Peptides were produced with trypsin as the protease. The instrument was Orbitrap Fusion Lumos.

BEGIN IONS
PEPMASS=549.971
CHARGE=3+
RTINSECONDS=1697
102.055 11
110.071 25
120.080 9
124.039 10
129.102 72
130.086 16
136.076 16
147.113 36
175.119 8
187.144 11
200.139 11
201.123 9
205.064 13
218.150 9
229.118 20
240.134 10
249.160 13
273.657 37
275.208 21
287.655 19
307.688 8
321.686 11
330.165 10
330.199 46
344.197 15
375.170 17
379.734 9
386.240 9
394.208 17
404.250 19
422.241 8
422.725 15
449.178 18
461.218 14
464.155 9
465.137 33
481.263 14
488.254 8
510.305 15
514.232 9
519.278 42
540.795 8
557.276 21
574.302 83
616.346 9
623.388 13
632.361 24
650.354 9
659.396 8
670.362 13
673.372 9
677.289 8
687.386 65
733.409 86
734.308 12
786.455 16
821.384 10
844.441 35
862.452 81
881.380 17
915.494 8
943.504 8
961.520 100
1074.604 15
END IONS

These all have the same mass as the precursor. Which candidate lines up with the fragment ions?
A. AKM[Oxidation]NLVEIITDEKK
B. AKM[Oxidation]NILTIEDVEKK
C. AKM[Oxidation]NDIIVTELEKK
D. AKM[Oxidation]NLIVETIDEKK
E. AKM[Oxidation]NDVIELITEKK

Chosen: D (AKM[Oxidation]NLIVETIDEKK). Matched b and y ions: 12 for A, 12 for B, 5 for C, 18 for D and 5 for E.

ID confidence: 0.99
Explained peaks: {"y(8)": 961.520, "y(6)": 733.409, "b(5)": 574.302, "y(7)": 862.452, "y(1)-18": 129.102, "b(6)": 687.386, "y(4)": 519.278, "y(1)": 147.113, "y(7)-18": 844.441, "y(5)": 632.361, "y(2)": 275.208, "b(5)-17": 557.276, "int VE": 229.118, "b(5)(2+)": 287.655, "y(3)": 404.250, "int M[Oxidation]NL": 375.170, "b(7)": 786.455, "y(1)-17": 130.086, "y(7)-18(2+)": 422.725, "y(9)": 1074.604, "b(6)(2+)": 344.197, "b(5)-64": 510.305, "y(8)(2+)": 481.263, "b(4)": 461.218, "b(6)-17": 670.362, "b(6)-64": 623.388, "b(2)": 200.139, "immonium E": 102.055, "int VET": 330.165, "y(3)-18": 386.240, "int VE-28": 201.123, "y(8)-18": 943.504, "b(8)": 915.494, "int M[Oxidation]NLI": 488.254, "a(6)": 659.396}